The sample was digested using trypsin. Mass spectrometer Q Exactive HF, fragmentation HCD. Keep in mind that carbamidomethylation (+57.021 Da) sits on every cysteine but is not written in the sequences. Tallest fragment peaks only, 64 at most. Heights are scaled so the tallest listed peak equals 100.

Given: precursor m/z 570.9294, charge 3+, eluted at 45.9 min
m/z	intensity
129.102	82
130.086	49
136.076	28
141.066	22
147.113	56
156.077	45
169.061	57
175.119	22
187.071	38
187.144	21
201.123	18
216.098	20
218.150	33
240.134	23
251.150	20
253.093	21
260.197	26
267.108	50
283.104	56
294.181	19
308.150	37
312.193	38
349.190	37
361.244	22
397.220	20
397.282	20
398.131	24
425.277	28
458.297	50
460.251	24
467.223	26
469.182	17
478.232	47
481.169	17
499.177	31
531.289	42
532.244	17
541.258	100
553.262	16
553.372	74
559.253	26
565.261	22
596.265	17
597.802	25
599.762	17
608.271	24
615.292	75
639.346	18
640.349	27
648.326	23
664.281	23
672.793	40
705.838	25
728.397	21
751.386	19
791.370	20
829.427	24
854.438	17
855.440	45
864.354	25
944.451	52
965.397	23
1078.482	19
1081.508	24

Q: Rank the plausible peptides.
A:
#1 EGNDTLHDTIHEMAK (0.99)

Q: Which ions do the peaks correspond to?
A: 541.26 y9++, 129.10 y1-H2O, 615.29 y5, 169.06 b2-H2O, 283.10 b3-H2O, 147.11 y1, 944.45 y8, 267.11 HE internal, 130.09 y1-NH3, 478.23 y4, 672.79 b12-H2O++, 187.07 b2, 308.15 y5++, 349.19 y3, 218.15 y2, 499.18 b5-H2O, 467.22 DTLH internal, 597.80 y10++, 864.35 b8-H2O, 705.84 y12++, 398.13 b4-H2O, 608.27 b11-H2O++, 829.43 y7, 1081.51 y9, 965.40 b9-H2O, 648.33 y11++, 253.09 HD internal, 791.37 y14++, 251.15 LH internal, 1078.48 b10-H2O, 201.12 y2-NH3

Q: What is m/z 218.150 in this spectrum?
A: The peak at m/z 218.150 comes from y2, that is, the last 2 residues (AK), charge 1+.

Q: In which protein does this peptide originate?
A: Rubredoxin/rubrerythrin (PBR_1296, D8DTP5), residues 153 to 167.